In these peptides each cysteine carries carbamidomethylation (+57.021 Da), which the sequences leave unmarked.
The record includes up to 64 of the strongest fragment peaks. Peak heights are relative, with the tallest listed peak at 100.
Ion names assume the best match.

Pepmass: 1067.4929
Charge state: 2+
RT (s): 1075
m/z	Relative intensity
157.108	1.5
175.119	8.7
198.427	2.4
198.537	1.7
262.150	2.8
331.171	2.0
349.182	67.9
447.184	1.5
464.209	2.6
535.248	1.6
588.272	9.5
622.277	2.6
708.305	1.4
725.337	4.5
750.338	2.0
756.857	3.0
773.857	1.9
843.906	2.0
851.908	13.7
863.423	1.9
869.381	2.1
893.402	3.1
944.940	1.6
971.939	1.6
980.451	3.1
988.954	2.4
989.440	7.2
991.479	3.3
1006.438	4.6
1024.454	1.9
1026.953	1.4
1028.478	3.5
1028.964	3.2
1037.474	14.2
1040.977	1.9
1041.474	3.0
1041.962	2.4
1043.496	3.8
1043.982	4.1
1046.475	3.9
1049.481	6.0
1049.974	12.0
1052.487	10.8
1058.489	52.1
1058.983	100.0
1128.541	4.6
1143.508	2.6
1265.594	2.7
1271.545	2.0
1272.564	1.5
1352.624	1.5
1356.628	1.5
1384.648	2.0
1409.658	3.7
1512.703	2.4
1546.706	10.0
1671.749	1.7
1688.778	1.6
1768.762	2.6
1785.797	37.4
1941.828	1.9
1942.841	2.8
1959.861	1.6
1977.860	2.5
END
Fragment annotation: 175.119 (y1 +R), 262.150 (y2 +S), 349.182 (y3 +S), 464.209 (y4 +D), 535.248 (y5 +A), 622.277 (y6 +S), 750.338 (y7 +Q), 863.423 (y8 +L), 991.479 (y9 +Q), 1128.541 (y10 +H), 1265.594 (y11 +H), 1352.624 (y12 +S), 1409.658 (y13 +G), 1546.706 (y14 +H), 773.857 (y14^2), 851.908 (y15^2 +R), 944.940 (y17^2 +GE), 588.272 (b6), 725.337 (b7 +H), 869.381 (b9 +GS), 1006.438 (b10 +H), 1143.508 (b11 +H), 1271.545 (b12 +Q), 1384.648 (b13 +L), 1512.703 (b14 +Q), 756.857 (b14^2), 1785.797 (b17 +SAD), 893.402 (b17^2), 1959.861 (b19 +SS), 157.108 (y1-H2O), 331.171 (y3-H2O), 447.184 (y4-NH3), 708.305 (b7-NH3), 1768.762 (b17-NH3), 1941.828 (b19-H2O), 1942.841 (b19-NH3), 1058.489 (parent-H2O^2), 1058.983 (parent-NH3^2)
Call: SSAGERHGSHHQLQSADSSR - 0.99
Mods: none; Elemental formula: C83H132N34O33; Calculated monoisotopic mass: 2132.9696 Da; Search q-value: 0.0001; Residues whose order the peaks leave open: S1-A3, G4-E5

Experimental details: The biological source of the sample is Homo sapiens. Conditions of this sample: material: healthy skin; clinical group: healthy volunteer. Digest: trypsin. Mass spectrometer: Q Exactive. Fragmentation method: HCD.